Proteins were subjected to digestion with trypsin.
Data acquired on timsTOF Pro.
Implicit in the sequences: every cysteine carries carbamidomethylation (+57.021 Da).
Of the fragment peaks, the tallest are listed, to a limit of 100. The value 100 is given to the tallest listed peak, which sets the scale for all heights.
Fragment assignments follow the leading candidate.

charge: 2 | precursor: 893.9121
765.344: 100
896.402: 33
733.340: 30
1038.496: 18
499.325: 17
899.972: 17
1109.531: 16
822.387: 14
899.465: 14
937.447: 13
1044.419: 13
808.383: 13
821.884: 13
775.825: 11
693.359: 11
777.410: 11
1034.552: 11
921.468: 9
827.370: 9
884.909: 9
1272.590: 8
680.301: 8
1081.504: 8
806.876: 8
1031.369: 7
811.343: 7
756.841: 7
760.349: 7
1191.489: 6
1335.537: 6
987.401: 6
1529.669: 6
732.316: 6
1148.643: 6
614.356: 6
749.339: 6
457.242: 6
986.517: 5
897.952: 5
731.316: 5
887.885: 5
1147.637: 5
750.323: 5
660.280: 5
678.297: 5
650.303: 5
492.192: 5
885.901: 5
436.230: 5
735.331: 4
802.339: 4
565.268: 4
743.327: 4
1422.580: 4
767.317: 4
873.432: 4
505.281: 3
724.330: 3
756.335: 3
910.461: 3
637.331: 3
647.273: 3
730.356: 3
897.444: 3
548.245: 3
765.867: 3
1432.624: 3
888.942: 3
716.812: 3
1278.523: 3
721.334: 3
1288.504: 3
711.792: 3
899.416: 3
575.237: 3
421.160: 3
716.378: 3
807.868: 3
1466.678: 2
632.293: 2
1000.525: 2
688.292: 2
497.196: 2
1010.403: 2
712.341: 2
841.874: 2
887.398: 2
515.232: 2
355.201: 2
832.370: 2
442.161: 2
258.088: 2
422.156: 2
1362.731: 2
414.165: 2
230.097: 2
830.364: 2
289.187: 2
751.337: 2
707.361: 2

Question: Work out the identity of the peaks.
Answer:
289.187 → y3 +AAK
499.325 → y5 +PL
614.356 → y6 +D
777.410 → y7 +Y
937.447 → y8 +C
1038.496 → y9 +T
1109.531 → y10 +A
1272.590 → y11 +Y
1432.624 → y12 +C
716.812 → y12^2+
1529.669 → y13 +P
765.344 → y13^2+
821.884 → y14^2+ +L
355.201 → b4
515.232 → b5 +C
678.297 → b6 +Y
749.339 → b7 +A
1010.403 → b9 +TC
1288.504 → b11 +YD
756.335 → y13-18^2+
756.841 → y13-17^2+
660.280 → b6-18
731.316 → b7-18
832.370 → b8-18
650.303 → a6
721.334 → a7
884.909 → precursor-18^2+
492.192 → internal-PCYA
822.387 → y14^2+ isotope

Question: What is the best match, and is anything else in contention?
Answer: GSLPCYATCYDPLAAK
Reliability: near certain, 99%